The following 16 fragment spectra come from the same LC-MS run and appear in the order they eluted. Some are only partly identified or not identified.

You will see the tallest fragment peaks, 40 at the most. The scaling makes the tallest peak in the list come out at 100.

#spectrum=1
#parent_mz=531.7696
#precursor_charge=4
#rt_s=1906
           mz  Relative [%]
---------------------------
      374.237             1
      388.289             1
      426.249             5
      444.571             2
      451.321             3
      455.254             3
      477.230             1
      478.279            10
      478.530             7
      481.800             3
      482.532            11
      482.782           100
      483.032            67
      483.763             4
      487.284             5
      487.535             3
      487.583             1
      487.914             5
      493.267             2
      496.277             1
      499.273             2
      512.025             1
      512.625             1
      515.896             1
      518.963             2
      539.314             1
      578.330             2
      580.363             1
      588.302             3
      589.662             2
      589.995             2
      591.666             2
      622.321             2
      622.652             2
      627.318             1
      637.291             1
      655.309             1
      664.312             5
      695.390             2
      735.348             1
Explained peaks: y1 (451.32), y3 (695.39), y4++ (426.25), y5++ (483.76), b3++ (496.28), b5++ (637.29), b6+++ (477.23), b5-H3PO4++ (588.30)
Matches:
#1 [+304.2071]-S[+79.9663]SK[+304.2071]S[+79.9663]DREDK[+304.2071] (0.55)
#2 [+304.2071]-S[+79.9663]S[+79.9663]K[+304.2071]SDREDK[+304.2071] (0.20)
#3 [+304.2071]-SS[+79.9663]K[+304.2071]S[+79.9663]DREDK[+304.2071] (0.10)

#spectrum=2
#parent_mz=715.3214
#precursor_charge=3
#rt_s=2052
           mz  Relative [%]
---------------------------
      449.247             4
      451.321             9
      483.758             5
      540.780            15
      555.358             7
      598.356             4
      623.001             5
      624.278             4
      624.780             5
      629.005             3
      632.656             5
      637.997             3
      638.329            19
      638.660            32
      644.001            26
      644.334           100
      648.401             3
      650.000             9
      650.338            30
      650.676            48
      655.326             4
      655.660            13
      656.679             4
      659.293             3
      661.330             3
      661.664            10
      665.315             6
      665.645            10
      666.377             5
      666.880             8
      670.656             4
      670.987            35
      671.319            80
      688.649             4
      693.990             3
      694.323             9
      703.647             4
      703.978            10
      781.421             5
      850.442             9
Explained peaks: y1 (451.32), y2 (598.36), b2 (555.36), b5++ (449.25), y3-CH4SO (648.40), y4-H2O (781.42), b6-H3PO4++ (483.76), b7-H3PO4++ (540.78), b8-H3PO4++ (624.28), prec-CH4SO+++ (693.99), b8-H3PO4++ isotope (624.78)
Matches:
#1 [+304.2071]-LHNNNS[+79.9663]NS[+79.9663]SNM[+15.9949]K[+304.2071] (0.55)
#2 [+304.2071]-LHNNNS[+79.9663]NSS[+79.9663]NM[+15.9949]K[+304.2071] (0.35)

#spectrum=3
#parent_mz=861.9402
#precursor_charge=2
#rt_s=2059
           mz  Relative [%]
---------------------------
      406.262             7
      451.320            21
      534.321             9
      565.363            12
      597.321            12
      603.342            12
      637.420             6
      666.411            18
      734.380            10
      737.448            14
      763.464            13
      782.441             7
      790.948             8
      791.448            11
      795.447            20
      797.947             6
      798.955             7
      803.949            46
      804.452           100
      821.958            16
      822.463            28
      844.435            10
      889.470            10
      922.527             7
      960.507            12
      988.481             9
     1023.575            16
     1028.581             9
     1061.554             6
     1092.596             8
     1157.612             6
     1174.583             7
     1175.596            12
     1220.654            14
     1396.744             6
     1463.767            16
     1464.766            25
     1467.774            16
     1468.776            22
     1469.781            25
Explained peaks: y1 (451.32), y3 (637.42), b2 (597.32), b3 (734.38), y5-H3PO4 (763.46), y7-H3PO4 (1028.58), y8-H3PO4 (1157.61), b4-H2O (844.44), b6-H3PO4 (988.48), b8-H3PO4 (1174.58)
Matches:
#1 [+304.2071]-YEHQGS[+79.9663]SVK[+304.2071] (0.98)

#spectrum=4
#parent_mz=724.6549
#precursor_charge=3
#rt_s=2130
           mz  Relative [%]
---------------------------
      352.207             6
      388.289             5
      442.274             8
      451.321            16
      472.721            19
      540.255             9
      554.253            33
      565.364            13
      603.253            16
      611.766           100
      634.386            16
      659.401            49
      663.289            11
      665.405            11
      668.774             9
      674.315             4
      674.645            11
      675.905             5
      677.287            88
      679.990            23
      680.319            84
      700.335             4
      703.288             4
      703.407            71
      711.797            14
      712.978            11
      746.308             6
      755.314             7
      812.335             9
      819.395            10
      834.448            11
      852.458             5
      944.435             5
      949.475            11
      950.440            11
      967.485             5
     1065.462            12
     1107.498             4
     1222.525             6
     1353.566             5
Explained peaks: y1 (451.32), y2 (565.36), y4 (819.40), y5 (950.44), y6 (1065.46), b1 (442.27), b5 (944.44), b5++ (472.72), b6 (1107.50), b6++ (554.25), b7 (1222.53), b7++ (611.77), b8 (1353.57), b8++ (677.29), y3-H3PO4 (634.39), y5-H3PO4 (852.46), y6-H3PO4 (967.49), b7-NH3++ (603.25), b8-NH3++ (668.77), b9-H2O++ (711.80), b10-H3PO4++ (755.31), b11-H3PO4++ (812.34)
Matches:
#1 [+304.2071]-HC[+57.0215]NNNYDMSS[+79.9663]NK[+304.2071] (0.70)
#2 [+304.2071]-HC[+57.0215]NNNYDMS[+79.9663]SNK[+304.2071] (0.30)

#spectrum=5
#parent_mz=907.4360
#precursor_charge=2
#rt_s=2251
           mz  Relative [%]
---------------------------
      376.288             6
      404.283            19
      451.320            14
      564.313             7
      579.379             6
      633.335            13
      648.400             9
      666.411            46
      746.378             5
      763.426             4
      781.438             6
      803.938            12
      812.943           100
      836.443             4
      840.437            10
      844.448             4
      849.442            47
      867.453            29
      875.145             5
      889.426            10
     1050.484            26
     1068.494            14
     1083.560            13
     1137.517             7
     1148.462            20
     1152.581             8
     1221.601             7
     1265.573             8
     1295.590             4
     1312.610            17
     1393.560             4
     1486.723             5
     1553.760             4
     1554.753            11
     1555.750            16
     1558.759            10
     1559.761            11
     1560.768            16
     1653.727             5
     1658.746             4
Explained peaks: y1 (451.32), y2 (579.38), y3 (666.41), y4 (781.44), y7 (1083.56), b1 (404.28), b2 (564.31), b7 (1148.46), y3-H2O (648.40), y4-H2O (763.43), y8-H3PO4 (1152.58), y9-H3PO4 (1312.61), y9-NH3 (1393.56), b3-H3PO4 (633.34), b7-H3PO4 (1050.48), b8-H3PO4 (1137.52), b9-H3PO4 (1265.57), a1 (376.29)
Matches:
#1 [+304.2071]-VC[+57.0215]S[+79.9663]SNTDSQK[+304.2071] (0.98)

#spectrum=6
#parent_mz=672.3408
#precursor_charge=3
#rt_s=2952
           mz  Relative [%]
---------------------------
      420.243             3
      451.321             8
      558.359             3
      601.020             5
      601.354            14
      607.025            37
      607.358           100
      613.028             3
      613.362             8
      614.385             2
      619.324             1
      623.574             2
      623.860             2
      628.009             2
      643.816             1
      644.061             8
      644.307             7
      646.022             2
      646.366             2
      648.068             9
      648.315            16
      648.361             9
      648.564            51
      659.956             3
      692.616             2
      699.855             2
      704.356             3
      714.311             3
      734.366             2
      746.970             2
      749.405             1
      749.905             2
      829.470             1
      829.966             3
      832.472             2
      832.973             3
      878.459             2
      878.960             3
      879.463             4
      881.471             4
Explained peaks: y1 (451.32), b1 (420.24), y4-H3PO4++ (558.36), y7-H3PO4++ (749.41), b4-H3PO4 (704.36), y7-H3PO4++ isotope (749.91)
Matches:
#1 [+304.2071]-DTNS[+79.9663]YK[+304.2071]S[+79.9663]K[+304.2071] (0.45)
#2 [+304.2071]-DT[+79.9663]NSYK[+304.2071]S[+79.9663]K[+304.2071] (0.35)
#3 [+304.2071]-DTNSY[+79.9663]K[+304.2071]S[+79.9663]K[+304.2071] (0.05)

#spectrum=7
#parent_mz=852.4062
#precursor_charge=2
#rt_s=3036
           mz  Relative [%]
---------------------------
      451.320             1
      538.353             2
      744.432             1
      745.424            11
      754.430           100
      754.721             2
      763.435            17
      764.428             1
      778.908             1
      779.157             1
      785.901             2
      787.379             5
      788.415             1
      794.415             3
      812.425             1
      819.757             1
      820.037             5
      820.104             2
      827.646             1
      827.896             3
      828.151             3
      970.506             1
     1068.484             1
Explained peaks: y1 (451.32), y2 (538.35), y4-H3PO4 (744.43), b4-H3PO4 (764.43), b6-H3PO4 (1068.48)
Matches:
#1 [+304.2071]-S[+79.9663]LNYHS[+79.9663]SK[+304.2071] (0.85)

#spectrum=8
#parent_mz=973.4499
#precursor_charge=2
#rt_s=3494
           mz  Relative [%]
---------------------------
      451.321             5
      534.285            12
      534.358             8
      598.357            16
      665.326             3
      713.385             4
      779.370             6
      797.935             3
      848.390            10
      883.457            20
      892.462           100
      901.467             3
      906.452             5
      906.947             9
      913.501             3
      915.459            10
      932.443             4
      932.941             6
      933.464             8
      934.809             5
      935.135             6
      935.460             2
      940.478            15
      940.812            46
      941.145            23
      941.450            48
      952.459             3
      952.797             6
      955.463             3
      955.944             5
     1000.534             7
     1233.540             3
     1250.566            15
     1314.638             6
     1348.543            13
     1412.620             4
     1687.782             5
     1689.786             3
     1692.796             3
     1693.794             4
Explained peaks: y1 (451.32), y2 (598.36), y3 (713.39), y5 (913.50), y6 (1000.53), y9 (1412.62), b2 (534.29), b3 (665.33), b4 (779.37), b9 (1348.54), y2-CH4SO (534.36), y9-H3PO4 (1314.64), b5-H3PO4 (848.39), b9-H3PO4 (1250.57), prec-CH4SO++ (941.45)
Matches:
#1 [+304.2071]-NDMNS[+79.9663]SSLDM[+15.9949]K[+304.2071] (0.98)

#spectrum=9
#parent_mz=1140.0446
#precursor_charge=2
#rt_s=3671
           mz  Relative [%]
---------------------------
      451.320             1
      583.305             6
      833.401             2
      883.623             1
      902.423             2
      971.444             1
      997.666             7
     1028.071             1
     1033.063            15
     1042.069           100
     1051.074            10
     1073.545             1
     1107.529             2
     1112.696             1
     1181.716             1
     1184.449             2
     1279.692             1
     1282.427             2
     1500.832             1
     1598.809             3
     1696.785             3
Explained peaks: y1 (451.32), y2 (883.62), y3 (997.67), y4 (1112.70), y5 (1279.69), y8 (1696.79), b2 (583.31), b4 (833.40), b7 (1282.43), y5-H3PO4 (1181.72), y8-H3PO4 (1598.81), b5-H3PO4 (902.42), b7-H3PO4 (1184.45)
Matches:
#1 [+304.2071]-YDSYS[+79.9663]S[+79.9663]DNK[+304.2071]K[+304.2071] (0.95)

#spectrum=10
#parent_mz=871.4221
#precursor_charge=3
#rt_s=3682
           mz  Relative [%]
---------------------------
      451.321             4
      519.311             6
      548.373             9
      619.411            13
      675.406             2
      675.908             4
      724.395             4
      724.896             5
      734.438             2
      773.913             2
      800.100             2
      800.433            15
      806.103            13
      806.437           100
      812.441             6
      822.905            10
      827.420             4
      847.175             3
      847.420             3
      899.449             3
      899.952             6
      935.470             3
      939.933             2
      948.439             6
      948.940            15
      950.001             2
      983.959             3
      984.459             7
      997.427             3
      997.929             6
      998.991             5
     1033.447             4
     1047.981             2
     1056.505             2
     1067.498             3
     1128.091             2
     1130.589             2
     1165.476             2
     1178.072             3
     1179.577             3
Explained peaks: y1 (451.32), y2 (548.37), y3 (619.41), y4 (734.44), y7++ (724.40), b2 (519.31), b7 (1165.48), b11++ (997.43), y7-H3PO4++ (675.41), b7-H3PO4 (1067.50), b11-H3PO4++ (948.44), b12-H3PO4++ (983.96), y7-H3PO4++ isotope (675.91), y7++ isotope (724.90), b11++ isotope (997.93)
Matches:
#1 [+304.2071]-VDS[+79.9663]NYSDK[+304.2071]NS[+79.9663]DAPK[+304.2071] (0.50)
#2 [+304.2071]-VDSNYS[+79.9663]DK[+304.2071]NS[+79.9663]DAPK[+304.2071] (0.30)
#3 [+304.2071]-VDSNY[+79.9663]SDK[+304.2071]NS[+79.9663]DAPK[+304.2071] (0.10)

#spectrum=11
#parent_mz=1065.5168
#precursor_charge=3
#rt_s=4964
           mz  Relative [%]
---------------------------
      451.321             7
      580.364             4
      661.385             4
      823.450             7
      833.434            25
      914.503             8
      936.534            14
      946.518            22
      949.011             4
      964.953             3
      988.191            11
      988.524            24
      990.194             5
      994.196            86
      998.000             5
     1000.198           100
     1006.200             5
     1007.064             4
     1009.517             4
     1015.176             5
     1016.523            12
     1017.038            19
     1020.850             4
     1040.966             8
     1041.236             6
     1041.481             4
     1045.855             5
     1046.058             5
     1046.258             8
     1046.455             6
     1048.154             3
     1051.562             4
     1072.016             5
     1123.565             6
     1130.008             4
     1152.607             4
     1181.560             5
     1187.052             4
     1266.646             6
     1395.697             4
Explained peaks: y1 (451.32), y2 (580.36), y4 (823.45), y5 (936.53), y6 (1051.56), y7 (1152.61), y8 (1266.65), y9 (1395.70), y10++ (914.50), y11++ (998.00), y14++ (1181.56), b3 (661.39), b5 (833.43), b6 (946.52), b11++ (964.95), b14++ (1130.01), y11-H3PO4++ (949.01), b7-NH3 (1016.52)
Matches:
#1 [+304.2071]-ENIGDISS[+79.9663]S[+79.9663]K[+304.2071]ENTDINEEK[+304.2071] (0.85)
#2 [+304.2071]-ENIGDIS[+79.9663]SS[+79.9663]K[+304.2071]ENTDINEEK[+304.2071] (0.15)

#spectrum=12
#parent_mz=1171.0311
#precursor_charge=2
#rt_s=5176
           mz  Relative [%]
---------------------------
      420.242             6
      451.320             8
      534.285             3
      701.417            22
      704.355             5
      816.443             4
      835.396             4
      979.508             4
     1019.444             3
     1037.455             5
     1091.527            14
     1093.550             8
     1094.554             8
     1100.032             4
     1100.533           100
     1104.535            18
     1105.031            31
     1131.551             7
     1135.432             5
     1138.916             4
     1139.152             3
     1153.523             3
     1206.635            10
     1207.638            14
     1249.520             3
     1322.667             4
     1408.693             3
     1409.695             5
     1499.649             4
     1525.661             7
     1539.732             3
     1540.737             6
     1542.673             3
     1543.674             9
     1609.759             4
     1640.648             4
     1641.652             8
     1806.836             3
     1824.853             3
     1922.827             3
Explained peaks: y1 (451.32), y3 (701.42), y4 (816.44), y5 (979.51), y6 (1093.55), y7 (1206.64), y9 (1408.69), y10 (1539.73), b1 (420.24), b2 (534.29), b7 (1135.43), b11 (1640.65), b4-H3PO4 (704.36), b5-H3PO4 (835.40), b7-H3PO4 (1037.46), b11-H3PO4 (1542.67), y6 isotope (1094.55), y7 isotope (1207.64)
Matches:
#1 [+304.2071]-DNTS[+79.9663]MSDINYDSYK[+304.2071] (0.75)
#2 [+304.2071]-DNT[+79.9663]SMSDINYDSYK[+304.2071] (0.20)

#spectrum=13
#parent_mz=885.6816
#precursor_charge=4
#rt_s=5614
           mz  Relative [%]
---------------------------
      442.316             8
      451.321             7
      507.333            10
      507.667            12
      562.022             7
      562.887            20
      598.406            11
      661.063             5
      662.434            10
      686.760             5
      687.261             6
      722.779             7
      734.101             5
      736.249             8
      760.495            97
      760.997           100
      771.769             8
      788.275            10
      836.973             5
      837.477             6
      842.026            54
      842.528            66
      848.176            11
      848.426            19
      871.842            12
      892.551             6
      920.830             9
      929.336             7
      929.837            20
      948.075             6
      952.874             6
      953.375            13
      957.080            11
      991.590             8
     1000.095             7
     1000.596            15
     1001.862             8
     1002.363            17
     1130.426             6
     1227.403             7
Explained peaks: y1 (451.32), y2++ (442.32), y5++ (562.89), y6++ (598.41), y7++ (662.43), y9++ (760.50), y9+++ (507.33), y10++ (842.03), y11++ (892.55), y13++ (1000.10), y17+++ (771.77), b9 (1227.40), b16++ (929.34), y12-NH3++ (948.08), y13-NH3++ (991.59), b12-H3PO4++ (686.76), b16-NH3++ (920.83), b17-H2O++ (1001.86), b17-NH3++ (1002.36), y9+++ isotope (507.67), b12-H3PO4++ isotope (687.26), y9++ isotope (761.00), y10++ isotope (842.53), y13++ isotope (1000.60)
Matches:
#1 [+42.0106]-S[+79.9663]DHEMYDNIDAGASQTYPVQAGAIK[+304.2071]K[+304.2071] (0.55)
#2 [+42.0106]-SDHEMY[+79.9663]DNIDAGASQTYPVQAGAIK[+304.2071]K[+304.2071] (0.35)

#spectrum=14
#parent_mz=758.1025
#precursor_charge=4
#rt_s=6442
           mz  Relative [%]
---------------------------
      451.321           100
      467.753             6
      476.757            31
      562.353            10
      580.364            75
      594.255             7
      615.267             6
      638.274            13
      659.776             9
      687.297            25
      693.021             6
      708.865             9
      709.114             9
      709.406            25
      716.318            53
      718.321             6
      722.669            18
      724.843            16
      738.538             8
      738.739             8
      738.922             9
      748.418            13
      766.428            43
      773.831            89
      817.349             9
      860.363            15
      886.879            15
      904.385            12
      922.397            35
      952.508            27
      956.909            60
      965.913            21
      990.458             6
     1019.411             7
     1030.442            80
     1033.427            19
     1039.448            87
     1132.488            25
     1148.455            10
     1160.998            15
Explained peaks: y1 (451.32), y2 (580.36), y3 (709.41), y4 (766.43), y5 (952.51), y5++ (476.76), b7++ (594.26), b8++ (659.78), b9++ (716.32), b10++ (773.83), b12++ (886.88), b13++ (922.40), b14++ (965.91), b15++ (1039.45), b16++ (1132.49), b17++ (1161.00), y2-H2O (562.35), y4-H2O (748.42), y5-H2O++ (467.75), b10-H3PO4++ (724.84), b14-H2O++ (956.91), b15-H3PO4++ (990.46), b15-H2O++ (1030.44), internal-PEASFW (718.32)
Matches:
#1 [+304.2071]-SNS[+79.9663]RNDEMLDPEASFWGEEK[+304.2071] (0.70)
#2 [+304.2071]-S[+79.9663]NSRNDEMLDPEASFWGEEK[+304.2071] (0.30)

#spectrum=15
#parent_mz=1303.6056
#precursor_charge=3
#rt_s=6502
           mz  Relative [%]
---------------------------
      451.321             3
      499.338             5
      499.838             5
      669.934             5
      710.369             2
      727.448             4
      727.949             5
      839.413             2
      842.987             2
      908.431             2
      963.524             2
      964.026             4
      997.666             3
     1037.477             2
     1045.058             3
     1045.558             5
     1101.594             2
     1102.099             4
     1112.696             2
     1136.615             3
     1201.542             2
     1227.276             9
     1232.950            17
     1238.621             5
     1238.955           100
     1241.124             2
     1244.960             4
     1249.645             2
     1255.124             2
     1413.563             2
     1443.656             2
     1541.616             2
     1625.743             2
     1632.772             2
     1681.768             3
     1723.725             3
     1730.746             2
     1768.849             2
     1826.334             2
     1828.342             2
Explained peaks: y1 (451.32), y3 (997.67), y3++ (499.34), y4 (1112.70), y6++ (669.93), y7++ (727.45), y11++ (963.52), y12++ (1045.06), y13++ (1101.59), b3 (710.37), b4 (839.41), b5-H3PO4 (908.43), b6-H3PO4 (1037.48), y3++ isotope (499.84), y7++ isotope (727.95), y11++ isotope (964.03), y12++ isotope (1045.56), y13++ isotope (1102.10)
Matches:
#1 [+304.2071]-EFEES[+79.9663]EYNQS[+79.9663]IYNENDDIIDNK[+304.2071]K[+304.2071] (0.65)
#2 [+304.2071]-EFEES[+79.9663]EY[+79.9663]NQSIYNENDDIIDNK[+304.2071]K[+304.2071] (0.25)
#3 [+304.2071]-EFEESEY[+79.9663]NQS[+79.9663]IYNENDDIIDNK[+304.2071]K[+304.2071] (0.05)

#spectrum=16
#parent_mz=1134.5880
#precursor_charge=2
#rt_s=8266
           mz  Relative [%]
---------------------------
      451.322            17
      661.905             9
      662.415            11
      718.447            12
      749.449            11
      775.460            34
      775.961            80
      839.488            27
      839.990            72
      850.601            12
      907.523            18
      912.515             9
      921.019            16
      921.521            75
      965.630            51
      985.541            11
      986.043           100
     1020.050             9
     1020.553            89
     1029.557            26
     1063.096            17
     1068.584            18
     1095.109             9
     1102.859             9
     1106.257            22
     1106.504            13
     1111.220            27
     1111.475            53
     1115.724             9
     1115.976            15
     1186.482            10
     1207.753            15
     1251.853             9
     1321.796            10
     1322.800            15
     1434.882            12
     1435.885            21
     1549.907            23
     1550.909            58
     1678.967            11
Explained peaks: b2 (850.60), b3 (965.63), b5 (1207.75), b6 (1321.80), b7 (1434.88), b8 (1549.91), b8++ (775.46), b9++ (839.49), b10++ (921.02), b11++ (985.54), b12-H3PO4++ (1020.05), b6 isotope (1322.80), b7 isotope (1435.89)
Matches:
#1 [+304.2071]-LK[+304.2071]DELNLDQYES[+79.9663]I (0.99)

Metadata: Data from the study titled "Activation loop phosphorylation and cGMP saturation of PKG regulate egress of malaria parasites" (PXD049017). organism=Plasmodium falciparum 3D7. Sample conditions: strain: 3D7; material: schizonts; treatment: compound 2 for 2 h then washout for 15 min; extract: phosphopeptides (SMOAC TiO2 and Fe-NTA), high pH reversed-phase fraction; tmt mix: PKG-GFP control, pkg T695A and pkg T695E lines (rapamycin treated), 3 biological x 2 technical replicates; fraction: 4. Proteolysis was carried out with trypsin. These are CID spectra acquired on Orbitrap Eclipse.